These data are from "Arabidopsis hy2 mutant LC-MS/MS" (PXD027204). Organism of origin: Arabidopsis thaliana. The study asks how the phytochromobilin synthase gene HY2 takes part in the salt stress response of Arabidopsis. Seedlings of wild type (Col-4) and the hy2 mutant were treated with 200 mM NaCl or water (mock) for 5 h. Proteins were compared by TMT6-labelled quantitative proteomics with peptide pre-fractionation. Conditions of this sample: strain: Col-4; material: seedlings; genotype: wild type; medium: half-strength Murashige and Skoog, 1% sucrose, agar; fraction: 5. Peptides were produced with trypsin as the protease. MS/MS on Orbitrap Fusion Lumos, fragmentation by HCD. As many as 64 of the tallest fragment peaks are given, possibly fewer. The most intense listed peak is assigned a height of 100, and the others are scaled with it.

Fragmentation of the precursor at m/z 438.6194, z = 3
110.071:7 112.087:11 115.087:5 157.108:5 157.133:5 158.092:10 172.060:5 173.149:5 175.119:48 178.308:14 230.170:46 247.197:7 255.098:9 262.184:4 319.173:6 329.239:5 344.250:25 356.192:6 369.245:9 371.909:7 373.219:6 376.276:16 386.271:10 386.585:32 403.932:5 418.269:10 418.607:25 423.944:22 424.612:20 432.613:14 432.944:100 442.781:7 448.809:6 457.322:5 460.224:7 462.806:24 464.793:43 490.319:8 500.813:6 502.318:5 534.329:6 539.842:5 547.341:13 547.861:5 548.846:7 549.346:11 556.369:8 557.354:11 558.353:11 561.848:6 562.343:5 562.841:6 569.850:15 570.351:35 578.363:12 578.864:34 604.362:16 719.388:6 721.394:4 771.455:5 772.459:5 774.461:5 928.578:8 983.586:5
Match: (+229.16)-RPTK(+229.16)PTR
Conf.: 0.70
Close rivals: anything else - 0.30
Measured neutral mass: 1312.836 Da
Explained peaks: 175.119 y1, 373.219 y3, 928.578 y6, 464.793 y6^2+, 386.271 b1, 157.108 y1-H2O, 158.092 y1-NH3, 356.192 y3-NH3, 462.806 b4-NH3^2+, 432.613 prec-H2O^3+, 432.944 prec-NH3^3+, 556.369 PTK(+229.16) internal, 112.087 immonium R-NH3, 230.170 intact tag